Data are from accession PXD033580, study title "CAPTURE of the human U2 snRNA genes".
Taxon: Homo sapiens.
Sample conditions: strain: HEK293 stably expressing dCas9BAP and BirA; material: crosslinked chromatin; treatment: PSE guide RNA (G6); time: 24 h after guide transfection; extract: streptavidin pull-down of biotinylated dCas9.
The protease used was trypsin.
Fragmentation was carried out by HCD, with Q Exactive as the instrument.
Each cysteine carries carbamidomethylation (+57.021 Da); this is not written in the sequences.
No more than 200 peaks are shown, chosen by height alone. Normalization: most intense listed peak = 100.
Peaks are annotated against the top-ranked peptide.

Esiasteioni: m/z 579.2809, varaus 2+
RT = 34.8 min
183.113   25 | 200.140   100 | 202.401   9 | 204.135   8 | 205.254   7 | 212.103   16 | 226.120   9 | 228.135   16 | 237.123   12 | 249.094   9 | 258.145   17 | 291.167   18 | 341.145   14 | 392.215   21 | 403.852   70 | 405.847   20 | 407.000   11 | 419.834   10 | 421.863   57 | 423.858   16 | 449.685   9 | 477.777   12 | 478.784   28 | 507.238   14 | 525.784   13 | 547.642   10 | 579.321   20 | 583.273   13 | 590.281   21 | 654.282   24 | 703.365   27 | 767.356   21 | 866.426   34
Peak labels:
- a2, 200.14
- y2, 204.14
- b2, 228.14
- y3, 291.17
- y4, 392.22
- y5, 507.24
- y6-CH4SO, 590.28
- y6, 654.28
- y7-CH4SO, 703.37
- y7, 767.36
- y8-CH4SO, 866.43
Putative peptide: NIYLM(ox)DTSGK
Confidence: confident
Modified residues: oxidation on M5
Precursor error: +3.3 ppm
Bonds covered: 7 of 9
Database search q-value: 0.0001
Order taken from the database: N1-I2, G9-K10